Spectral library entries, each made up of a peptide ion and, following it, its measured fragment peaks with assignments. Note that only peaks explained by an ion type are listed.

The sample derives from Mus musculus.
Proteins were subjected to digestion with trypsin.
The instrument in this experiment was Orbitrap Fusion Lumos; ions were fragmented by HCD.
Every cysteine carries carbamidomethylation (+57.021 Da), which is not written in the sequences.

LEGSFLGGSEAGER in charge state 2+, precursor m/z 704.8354
120.08 6 immonium F
175.12 8 y1
215.14 23 a2
243.13 19 b2
300.15 8 b3
369.18 8 b4-18
421.17 5 int. EGSF
534.26 7 b5
648.29 8 y6
762.34 100 y8
875.42 47 y9
1022.50 24 y10
1166.54 40 y12
Estimated probability: 99%